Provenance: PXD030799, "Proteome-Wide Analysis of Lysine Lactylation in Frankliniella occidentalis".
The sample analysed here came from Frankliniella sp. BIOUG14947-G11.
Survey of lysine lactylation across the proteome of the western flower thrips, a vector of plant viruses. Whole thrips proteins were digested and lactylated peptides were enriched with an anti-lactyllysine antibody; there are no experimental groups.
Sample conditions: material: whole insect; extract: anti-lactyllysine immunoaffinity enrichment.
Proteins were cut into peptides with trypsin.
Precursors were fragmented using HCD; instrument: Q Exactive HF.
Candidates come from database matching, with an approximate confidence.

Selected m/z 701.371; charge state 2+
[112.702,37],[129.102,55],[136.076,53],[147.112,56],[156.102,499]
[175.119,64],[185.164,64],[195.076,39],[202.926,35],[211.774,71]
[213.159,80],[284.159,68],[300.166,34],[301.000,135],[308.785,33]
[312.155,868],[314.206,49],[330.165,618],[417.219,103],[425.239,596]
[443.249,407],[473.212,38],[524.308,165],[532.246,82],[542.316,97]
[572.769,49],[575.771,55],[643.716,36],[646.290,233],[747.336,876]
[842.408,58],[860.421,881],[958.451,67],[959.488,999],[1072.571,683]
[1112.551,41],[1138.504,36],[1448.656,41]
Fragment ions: 175.119 -> y1 | 417.219 -> y3 | 532.246 -> y4 | 646.290 -> y5 | 747.336 -> y6 | 860.421 -> y7 | 959.488 -> y8 | 1072.571 -> y9 | 330.165 -> b2 | 443.249 -> b3 | 542.316 -> b4 | 842.408 -> y7-H2O | 312.155 -> b2-H2O | 425.239 -> b3-H2O | 524.308 -> b4-H2O | 185.164 -> internal IV-CO | 213.159 -> internal IV | 314.206 -> internal K(+72.02)I
Best candidate: EK(+72.02)IVITNDQNR
Confidence: probable, 90%
PTMs: lactylation on K2
Formula: C58H100N18O22
Calculated mass: 1400.7260 Da
Bonds covered: 8 of 10
Residues the ladder does not order: E1-K2, Q9-N10